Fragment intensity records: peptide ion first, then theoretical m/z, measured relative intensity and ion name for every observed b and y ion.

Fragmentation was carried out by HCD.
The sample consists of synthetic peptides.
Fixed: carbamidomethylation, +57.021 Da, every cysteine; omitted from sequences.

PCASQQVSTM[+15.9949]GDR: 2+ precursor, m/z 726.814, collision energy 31
175.119	23	y1
258.091	100	b2
329.128	65	b3
416.160	35	b4
544.218	17	b5
672.277	29	b6
682.282	71	y6
771.345	25	b7
781.351	47	y7
909.409	49	y8
1037.468	34	y9
1124.500	57	y10
1195.537	75	y11
1355.568	19	y12

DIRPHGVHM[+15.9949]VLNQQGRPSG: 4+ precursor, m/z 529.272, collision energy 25
229.118	2	b2
260.124	9	y3
301.156	5	y6²⁺
310.169	2	b5²⁺
353.843	10	b9³⁺
365.186	11	y7²⁺
386.866	25	b10³⁺
416.225	3	y4
422.207	7	y8²⁺
424.561	18	b11³⁺
456.744	3	b8²⁺
462.575	39	b12³⁺
473.247	100	y5
499.253	5	y14³⁺
505.261	64	b13³⁺
530.261	18	b9²⁺
547.947	9	b14³⁺
579.795	39	b10²⁺
601.305	41	y6
618.988	8	b16³⁺
636.338	39	b11²⁺
680.350	9	b18³⁺
693.359	51	b12²⁺
729.364	9	y7
757.388	24	b13²⁺
843.407	11	y8

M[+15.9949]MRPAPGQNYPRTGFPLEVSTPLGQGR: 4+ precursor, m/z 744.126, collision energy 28
175.119	4	y1
232.140	2	y2
314.182	29	y6²⁺
360.199	2	y3
364.706	5	y7²⁺
417.220	15	y4
443.207	2	b8²⁺
500.229	3	b9²⁺
525.250	1	b14³⁺
530.305	8	y5
574.273	5	b15³⁺
581.760	4	b10²⁺
606.624	2	b16³⁺
627.346	100	y12²⁺
627.357	100	y6
644.319	2	b17³⁺
687.333	3	b18³⁺
728.405	14	y7
729.391	5	y14²⁺
787.372	5	b14²⁺
815.437	32	y8
860.906	94	b15²⁺
914.505	9	y9
965.974	37	b17²⁺
1030.496	65	b18²⁺
1043.548	6	y10
1080.030	7	b19²⁺
1123.546	3	b20²⁺
1174.070	6	b21²⁺

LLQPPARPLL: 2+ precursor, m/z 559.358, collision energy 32
132.102	2	y1
227.175	11	b2
245.186	1	y2
333.719	9	y6²⁺
342.239	2	y3
355.234	6	b3
382.245	22	y7²⁺
437.269	20	b8²⁺
452.287	1	b4
498.340	1	y4
569.377	3	y5
666.430	27	y6
763.482	100	y7
776.478	1	b7
873.531	2	b8
891.541	9	y8
1004.625	1	y9

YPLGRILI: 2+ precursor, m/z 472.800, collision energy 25
132.102	3	y1
245.186	1	y2
261.123	10	b2
294.169	1	b5²⁺
342.742	2	y6²⁺
350.711	1	b6²⁺
374.207	2	b3
391.268	100	y7²⁺
407.253	6	b7²⁺
431.229	1	b4
514.371	1	y4
571.393	17	y5
587.330	1	b5
684.477	32	y6
700.414	2	b6
781.529	16	y7
813.498	2	b7

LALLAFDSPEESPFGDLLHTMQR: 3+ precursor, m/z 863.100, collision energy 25
175.119	3	y1
185.128	35	b2
298.213	100	b3
303.178	2	y2
336.666	1	y5²⁺
393.208	1	y6²⁺
411.297	29	b4
434.218	4	y3
449.750	1	y7²⁺
482.334	30	b5
535.266	7	y4
535.774	1	y9²⁺
629.402	11	b6
657.835	7	y11²⁺
672.325	8	y5
701.351	7	y12²⁺
744.429	8	b7
765.872	3	y13²⁺
785.409	3	y6
830.393	2	y14²⁺
831.461	6	b8
878.920	56	y15²⁺
898.493	3	y7
922.436	48	y16²⁺
979.949	52	y17²⁺
1013.520	1	y8
1053.484	86	y18²⁺
1070.541	2	y9
1089.002	82	y19²⁺
1145.544	21	y20²⁺
1202.086	5	y21²⁺
1217.609	1	y10
1237.605	1	y22²⁺
1314.662	7	y11
1401.694	3	y12
1530.737	1	y13
1756.832	1	y15

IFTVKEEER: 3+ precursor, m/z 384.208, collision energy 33
175.119	63	y1
261.160	9	b2
304.162	34	y2
345.674	57	y5²⁺
395.209	33	y6²⁺
433.204	22	y3
445.733	49	y7²⁺
519.267	53	y8²⁺
562.247	69	y4
690.342	100	y5
789.410	35	y6
890.458	8	y7

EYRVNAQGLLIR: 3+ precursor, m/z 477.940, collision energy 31
175.119	17	y1
201.147	3	y3²⁺
257.689	2	y4²⁺
286.200	1	y5²⁺
288.203	23	y2
293.113	1	b2
331.666	1	b5²⁺
350.229	1	y6²⁺
367.185	2	b6²⁺
385.748	1	y7²⁺
401.287	55	y3
449.214	3	b3
459.725	1	b8²⁺
514.371	16	y4
548.283	2	b4
570.354	7	y10²⁺
571.393	100	y5
651.886	4	y11²⁺
662.326	10	b5
699.451	11	y6
733.363	12	b6
770.488	2	y7
861.421	2	b7
918.443	5	b8
1031.527	1	b9
1144.611	1	b10

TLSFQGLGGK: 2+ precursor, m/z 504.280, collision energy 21
147.113	1	y1
204.134	1	y2
215.139	48	b2
261.156	4	y3
280.164	1	y6²⁺
302.171	6	b3
353.698	1	y7²⁺
374.240	1	y4
397.214	5	y8²⁺
431.261	6	y5
449.239	1	b4
453.756	4	y9²⁺
559.320	6	y6
577.298	1	b5
634.320	1	b6
706.388	10	y7
747.404	1	b7
793.420	100	y8
804.425	1	b8
861.446	1	b9
906.504	1	y9